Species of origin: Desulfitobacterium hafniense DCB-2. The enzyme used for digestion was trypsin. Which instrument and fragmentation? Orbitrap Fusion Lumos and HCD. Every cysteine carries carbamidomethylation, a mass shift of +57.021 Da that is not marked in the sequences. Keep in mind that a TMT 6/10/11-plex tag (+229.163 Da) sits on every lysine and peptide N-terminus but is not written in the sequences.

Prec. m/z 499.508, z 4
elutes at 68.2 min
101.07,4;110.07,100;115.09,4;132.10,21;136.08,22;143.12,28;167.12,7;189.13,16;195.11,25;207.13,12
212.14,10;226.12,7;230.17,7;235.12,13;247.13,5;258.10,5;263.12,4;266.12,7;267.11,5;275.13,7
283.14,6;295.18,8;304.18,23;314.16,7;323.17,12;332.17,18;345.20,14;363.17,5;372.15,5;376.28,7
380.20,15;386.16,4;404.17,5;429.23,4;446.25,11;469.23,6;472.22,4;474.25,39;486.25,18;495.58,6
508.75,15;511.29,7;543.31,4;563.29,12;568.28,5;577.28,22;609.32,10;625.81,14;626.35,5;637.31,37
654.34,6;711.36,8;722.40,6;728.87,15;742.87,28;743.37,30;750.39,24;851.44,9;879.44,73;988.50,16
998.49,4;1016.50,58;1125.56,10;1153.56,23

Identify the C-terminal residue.
It is leucine or isoleucine (L/I).

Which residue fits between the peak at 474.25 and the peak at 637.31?
gap=163.06; residue=tyrosine (Y); residue mass=163.06

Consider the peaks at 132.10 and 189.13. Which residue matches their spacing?
Gap: 57.03 | Match: glycine (G) | Residue mass: 57.02

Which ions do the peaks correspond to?
132.10 -> y1 | 189.13 -> y2 | 511.29 -> y5 | 345.20 -> b1 | 474.25 -> b2 | 637.31 -> b3 | 750.39 -> b4 | 879.44 -> b5 | 1016.50 -> b6 | 508.75 -> b6²⁺ | 1153.56 -> b7 | 577.28 -> b7²⁺ | 625.81 -> b8²⁺ | 742.87 -> b10²⁺ | 495.58 -> b10³⁺ | 998.49 -> b6-H2O | 568.28 -> b7-H2O²⁺ | 446.25 -> a2 | 609.32 -> a3 | 722.40 -> a4 | 851.44 -> a5 | 988.50 -> a6 | 1125.56 -> a7 | 167.12 -> PP-CO internal | 195.11 -> PP internal | 207.13 -> HP-CO internal | 226.12 -> PQ internal | 235.12 -> HP internal | 247.13 -> HH-CO internal | 267.11 -> EH internal | 275.13 -> HH internal | 283.14 -> PQG internal | 323.17 -> PPQ internal | 332.17 -> HPP internal | 380.20 -> LEH internal | 386.16 -> EHH-H2O internal | 404.17 -> EHH internal | 429.23 -> PPHP internal | 469.23 -> HHPP internal | 654.34 -> PPHPPQ internal | 101.07 -> imm Q | 110.07 -> imm H | 136.08 -> imm Y | 230.17 -> whole tag | 743.37 -> b10²⁺ iso1

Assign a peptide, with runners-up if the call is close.
DEYLEHHPPHPPQGI (confidence 99%)

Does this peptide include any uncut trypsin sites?
It has none.

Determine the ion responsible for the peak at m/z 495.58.
m/z 495.58 is assigned as b10³⁺, that is, the first 10 residues (DEYLEHHPPH), charge 3+.

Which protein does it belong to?
GCN5-related N-acetyltransferase (Dhaf_2807, B8FXB2), residues 171 to 185.